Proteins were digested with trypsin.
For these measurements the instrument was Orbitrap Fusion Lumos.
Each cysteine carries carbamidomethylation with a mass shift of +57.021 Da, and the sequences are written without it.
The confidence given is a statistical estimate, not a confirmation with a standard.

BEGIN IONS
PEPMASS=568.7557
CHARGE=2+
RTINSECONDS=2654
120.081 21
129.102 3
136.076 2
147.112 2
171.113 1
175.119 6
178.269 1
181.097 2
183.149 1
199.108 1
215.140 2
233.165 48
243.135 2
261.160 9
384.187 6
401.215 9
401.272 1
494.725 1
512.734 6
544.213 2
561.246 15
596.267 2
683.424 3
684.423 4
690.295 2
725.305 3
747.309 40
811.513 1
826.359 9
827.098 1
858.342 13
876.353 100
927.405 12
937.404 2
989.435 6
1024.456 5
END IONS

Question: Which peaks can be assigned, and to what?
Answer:
| m/z | ion |
|---|---|
| 175.12 | y1 |
| 401.22 | y3 |
| 561.25 | y4 |
| 690.30 | y5 |
| 747.31 | y6 |
| 876.35 | y7 |
| 989.44 | y8 |
| 261.16 | b2 |
| 384.19 | y3-NH3 |
| 858.34 | y7-H2O |
| 233.17 | a2 |
| 215.14 | int IE-CO |
| 243.14 | int IE |
| 120.08 | imm F |

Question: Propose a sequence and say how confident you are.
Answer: FIEGECPER
Chance of being right: 0.99

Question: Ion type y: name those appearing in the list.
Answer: y1, y3, y4, y5, y6, y7 and y8.